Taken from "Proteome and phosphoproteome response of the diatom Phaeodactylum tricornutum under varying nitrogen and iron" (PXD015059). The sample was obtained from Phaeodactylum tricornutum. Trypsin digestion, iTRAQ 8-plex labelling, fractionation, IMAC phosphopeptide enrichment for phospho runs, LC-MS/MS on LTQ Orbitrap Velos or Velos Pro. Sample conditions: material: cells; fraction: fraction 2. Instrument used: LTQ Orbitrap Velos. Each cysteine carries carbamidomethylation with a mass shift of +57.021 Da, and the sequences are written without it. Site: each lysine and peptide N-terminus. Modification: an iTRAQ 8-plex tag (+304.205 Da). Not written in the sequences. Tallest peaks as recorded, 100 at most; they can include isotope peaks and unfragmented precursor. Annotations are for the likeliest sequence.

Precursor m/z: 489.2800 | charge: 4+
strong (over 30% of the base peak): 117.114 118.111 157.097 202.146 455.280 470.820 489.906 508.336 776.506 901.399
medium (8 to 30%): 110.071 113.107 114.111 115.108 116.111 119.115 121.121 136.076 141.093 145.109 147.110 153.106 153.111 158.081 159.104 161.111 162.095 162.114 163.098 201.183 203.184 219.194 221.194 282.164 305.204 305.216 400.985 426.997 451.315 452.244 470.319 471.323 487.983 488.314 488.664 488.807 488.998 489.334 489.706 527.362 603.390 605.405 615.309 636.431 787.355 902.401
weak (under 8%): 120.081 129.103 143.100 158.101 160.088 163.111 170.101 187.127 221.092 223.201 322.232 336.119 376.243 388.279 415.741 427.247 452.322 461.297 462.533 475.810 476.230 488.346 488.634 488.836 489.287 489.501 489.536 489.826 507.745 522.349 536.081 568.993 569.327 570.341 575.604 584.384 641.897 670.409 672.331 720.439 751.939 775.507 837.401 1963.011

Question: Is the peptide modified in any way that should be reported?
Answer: Yes. Modification entry: oxidation on M1.

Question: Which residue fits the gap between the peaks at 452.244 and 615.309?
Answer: The step is 163.065; tyrosine (Y) has residue mass 163.063 and matches it.

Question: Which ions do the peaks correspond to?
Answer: 113.107 tag reporter, 114.111 tag reporter, 115.108 tag reporter, 116.111 tag reporter, 117.114 tag reporter, 118.111 tag reporter, 119.115 tag reporter, 121.121 tag reporter, 136.076 Imm-Y, 305.216 cleaved tag, 336.119 internal YGD, 451.315 y1, 452.244 b1, 452.322 y1 M+1, 470.820 y3++, 471.323 y3++ M+1, 489.287 parent++++, 489.536 parent++++ M+1, 508.336 y2, 527.362 y4++, 584.384 y5++, 615.309 b2, 641.897 y6++, 670.409 y7++, 672.331 b3, 751.939 y8++, 787.355 b4, 837.401 b5-CH4SO, 901.399 b5, 902.401 b5 M+1

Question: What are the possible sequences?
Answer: M(+15.99)YGDNIKGK
Match confidence: firm, 99%
Lower-ranked matches: none found